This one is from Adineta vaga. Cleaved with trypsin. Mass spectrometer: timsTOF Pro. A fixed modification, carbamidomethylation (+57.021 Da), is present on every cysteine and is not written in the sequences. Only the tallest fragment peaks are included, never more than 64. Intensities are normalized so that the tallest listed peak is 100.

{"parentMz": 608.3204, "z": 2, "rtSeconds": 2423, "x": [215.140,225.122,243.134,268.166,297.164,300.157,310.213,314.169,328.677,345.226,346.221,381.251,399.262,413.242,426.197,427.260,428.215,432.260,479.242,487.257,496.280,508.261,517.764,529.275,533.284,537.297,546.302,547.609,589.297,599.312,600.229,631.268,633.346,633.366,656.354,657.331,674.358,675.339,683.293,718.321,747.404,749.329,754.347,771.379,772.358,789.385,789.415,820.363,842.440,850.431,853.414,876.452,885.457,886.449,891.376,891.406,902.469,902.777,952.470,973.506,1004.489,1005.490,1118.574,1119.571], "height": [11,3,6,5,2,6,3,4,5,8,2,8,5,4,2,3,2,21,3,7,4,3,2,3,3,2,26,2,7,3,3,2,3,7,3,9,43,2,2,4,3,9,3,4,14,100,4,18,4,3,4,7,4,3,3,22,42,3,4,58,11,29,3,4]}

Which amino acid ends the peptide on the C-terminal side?
Arginine (R)

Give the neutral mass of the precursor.
The value is 1214.626 Da, the product of (m/z − 1.00728) and 2.

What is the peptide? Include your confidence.
EIALDQNSLGR (0.99)

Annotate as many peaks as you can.
345.226 (y3); 432.260 (y4); 546.302 (y5); 674.358 (y6); 789.385 (y7); 902.469 (y8); 973.506 (y9); 487.257 (y9(2+)); 243.134 (b2); 314.169 (b3); 427.260 (b4); 529.275 (y5-NH3); 656.354 (y6-H2O); 657.331 (y6-NH3); 328.677 (y6-H2O(2+)); 771.379 (y7-H2O); 772.358 (y7-NH3); 225.122 (b2-H2O); 215.140 (a2); 399.262 (a4); 599.312 (parent-H2O(2+)); 300.157 (internal ALD); 413.242 (internal IALD); 428.215 (internal ALDQ)

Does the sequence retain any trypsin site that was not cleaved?
Missed sites: 0.

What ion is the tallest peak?
The ion observed at m/z 789.385 is y7. It represents the last 7 residues (DQNSLGR), charge 1+.